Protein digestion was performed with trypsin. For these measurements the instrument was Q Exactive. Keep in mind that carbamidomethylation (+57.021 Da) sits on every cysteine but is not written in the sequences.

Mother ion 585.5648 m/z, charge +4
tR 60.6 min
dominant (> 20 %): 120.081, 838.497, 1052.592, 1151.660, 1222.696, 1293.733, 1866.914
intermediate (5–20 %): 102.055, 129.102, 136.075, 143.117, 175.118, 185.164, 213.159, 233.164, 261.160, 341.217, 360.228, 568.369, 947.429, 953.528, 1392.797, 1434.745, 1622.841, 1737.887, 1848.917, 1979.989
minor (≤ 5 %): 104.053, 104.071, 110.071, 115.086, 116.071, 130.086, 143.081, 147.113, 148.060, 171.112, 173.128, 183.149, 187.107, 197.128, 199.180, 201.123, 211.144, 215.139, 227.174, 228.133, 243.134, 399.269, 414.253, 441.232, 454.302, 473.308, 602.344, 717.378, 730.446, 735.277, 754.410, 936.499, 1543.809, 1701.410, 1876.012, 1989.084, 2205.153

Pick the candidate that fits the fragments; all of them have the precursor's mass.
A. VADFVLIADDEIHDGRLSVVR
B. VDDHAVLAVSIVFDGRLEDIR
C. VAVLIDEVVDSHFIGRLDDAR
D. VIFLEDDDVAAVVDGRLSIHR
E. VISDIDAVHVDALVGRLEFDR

Option D. The b and y ions that match come to 3 for A, 1 for B, 2 for C, 20 for D and 2 for E.

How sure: 0.99
Annotation:
- E immonium, 102.055
- H immonium, 110.071
- AA-CO internal, 115.086
- F immonium, 120.081
- AA internal, 143.081
- VA-CO internal, 143.117
- VA internal, 171.112
- LS-CO internal, 173.128
- y1, 175.118
- a2, 185.164
- LS internal, 201.123
- b2, 213.159
- LE-CO internal, 215.139
- LE internal, 243.134
- y6+++, 261.160
- VAAV internal, 341.217
- b3, 360.228
- b4, 473.308
- b5, 602.344
- b6, 717.378
- y14++, 754.410
- y7, 838.497
- y8-NH3, 936.499
- b8, 947.429
- y8, 953.528
- y9, 1052.592
- y10, 1151.660
- y11, 1222.696
- y12, 1293.733
- y13, 1392.797
- y15, 1622.841
- y16, 1737.887
- y17-H2O, 1848.917
- y17, 1866.914
- y18, 1979.989